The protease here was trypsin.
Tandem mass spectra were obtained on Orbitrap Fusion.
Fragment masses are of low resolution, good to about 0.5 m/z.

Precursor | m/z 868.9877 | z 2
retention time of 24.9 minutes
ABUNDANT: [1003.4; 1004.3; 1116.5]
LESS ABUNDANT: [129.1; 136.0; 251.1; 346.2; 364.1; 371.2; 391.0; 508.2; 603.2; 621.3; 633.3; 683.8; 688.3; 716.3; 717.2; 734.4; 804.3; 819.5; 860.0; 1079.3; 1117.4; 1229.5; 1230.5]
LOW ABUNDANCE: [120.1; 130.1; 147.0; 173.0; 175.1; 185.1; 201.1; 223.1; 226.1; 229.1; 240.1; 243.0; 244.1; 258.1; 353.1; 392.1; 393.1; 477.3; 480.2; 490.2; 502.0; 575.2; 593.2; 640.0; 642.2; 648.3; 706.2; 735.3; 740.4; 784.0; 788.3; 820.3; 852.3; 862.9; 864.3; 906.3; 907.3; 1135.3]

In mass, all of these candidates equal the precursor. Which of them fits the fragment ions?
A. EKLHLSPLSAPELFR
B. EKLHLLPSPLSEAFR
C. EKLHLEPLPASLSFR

Candidate B.

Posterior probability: 0.99
Peak assignments: y1 +R 175.1; y3 +AF 393.1; y7 819.5; y8 +S 906.3; y9 +P 1003.4; y10 +L 1116.5; y11 +L 1229.5; y12(2+) +H 683.8; y13(2+) +L 740.4; y14(2+) +K 804.3; b2 +EK 258.1; b3 +L 371.2; b4 +H 508.2; b5 +L 621.3; b6 +L 734.4; b2-H2O 240.1; b3-H2O 353.1; b4-H2O 490.2; b5-H2O 603.2; b6-H2O 716.3; a4 480.2; a5 593.2; precursor-H2O(2+) 860.0; F immonium 120.1; b6 M+1 735.3; y7 M+1 820.3; y9 M+1 1004.3; y10 M+1 1117.4; y11 M+1 1230.5